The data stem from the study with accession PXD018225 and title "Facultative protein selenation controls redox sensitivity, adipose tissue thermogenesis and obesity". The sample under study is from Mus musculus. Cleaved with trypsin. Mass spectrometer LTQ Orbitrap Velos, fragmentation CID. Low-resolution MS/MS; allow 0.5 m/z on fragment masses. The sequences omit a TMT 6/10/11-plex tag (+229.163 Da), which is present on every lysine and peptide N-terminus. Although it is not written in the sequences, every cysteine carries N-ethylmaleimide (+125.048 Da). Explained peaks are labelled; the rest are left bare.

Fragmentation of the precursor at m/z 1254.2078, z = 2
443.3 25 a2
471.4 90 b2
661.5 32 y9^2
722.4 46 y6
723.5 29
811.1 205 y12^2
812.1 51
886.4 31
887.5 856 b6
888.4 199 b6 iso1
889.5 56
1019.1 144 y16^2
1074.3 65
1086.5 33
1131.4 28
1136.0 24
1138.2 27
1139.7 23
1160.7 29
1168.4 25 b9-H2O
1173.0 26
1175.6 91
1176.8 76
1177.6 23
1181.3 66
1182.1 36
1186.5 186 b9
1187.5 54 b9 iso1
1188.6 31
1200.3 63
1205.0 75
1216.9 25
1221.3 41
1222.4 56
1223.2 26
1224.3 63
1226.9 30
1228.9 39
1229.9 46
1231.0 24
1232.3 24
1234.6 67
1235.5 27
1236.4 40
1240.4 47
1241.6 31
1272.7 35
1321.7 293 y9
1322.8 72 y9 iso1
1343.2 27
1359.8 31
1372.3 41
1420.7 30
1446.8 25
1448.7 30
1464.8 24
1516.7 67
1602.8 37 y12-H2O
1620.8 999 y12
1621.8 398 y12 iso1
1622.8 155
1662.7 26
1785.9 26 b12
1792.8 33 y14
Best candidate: LQPFGDPSDLKEAVTYIR - 90%
Molecular formula: C109[13C]8H185N25[15N]2O33; Monoisotopic mass: 2506.3837 Da; Mass error: +6.9 ppm; Cleavages seen: 5 of 17; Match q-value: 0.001; From protein: Protein ABHD15 (Abhd15, Q5F2F2); Position in protein: 197-214; Taxon: Mus musculus; Observed mass: 2506.401 Da; Order not shown by the fragments: L1-Q2, P3-F4, G5-D6, P7-D9, L10-E12, A13-R18